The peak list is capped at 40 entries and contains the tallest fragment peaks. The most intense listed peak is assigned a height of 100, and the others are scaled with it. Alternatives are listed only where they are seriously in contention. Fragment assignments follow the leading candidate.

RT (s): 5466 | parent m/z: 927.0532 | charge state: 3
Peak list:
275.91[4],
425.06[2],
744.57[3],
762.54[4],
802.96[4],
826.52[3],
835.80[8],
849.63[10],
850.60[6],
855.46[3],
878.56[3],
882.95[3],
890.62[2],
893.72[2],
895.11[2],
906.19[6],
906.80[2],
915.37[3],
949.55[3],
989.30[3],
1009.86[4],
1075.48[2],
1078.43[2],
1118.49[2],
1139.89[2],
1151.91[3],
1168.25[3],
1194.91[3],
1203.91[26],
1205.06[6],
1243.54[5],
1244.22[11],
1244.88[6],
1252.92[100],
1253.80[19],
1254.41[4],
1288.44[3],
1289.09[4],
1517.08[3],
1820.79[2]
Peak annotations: {"y22^2": 1252.92, "y21^2 or y22-H3PO4^2": 1203.91, "y22^3": 835.80, "y22-H2O^2": 1243.54, "b3": 275.91, "y23-H3PO4^3": 826.52, "b18^2": 989.30, "b21^2": 1118.49, "y15": 1820.79}
Peptide call: M(+15.99)GAPESGLAEYLFDKHTLGDSDNES(+79.97), probability 80% / M(+15.99)GAPESGLAEYLFDKHTLGDS(+79.97)DNES, probability 5%
Same sequence; the site is what is uncertain.
Taxon: Homo sapiens
Measured neutral mass: 2778.138 Da

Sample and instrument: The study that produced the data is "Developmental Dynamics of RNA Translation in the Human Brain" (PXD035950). Material from Homo sapiens was analysed. Sample details: material: cerebral cortex; time: prenatal. The protease here was trypsin. Acquired on LTQ Orbitrap Velos with CID. Fragments were measured at unit resolution, so match them within 0.5 m/z.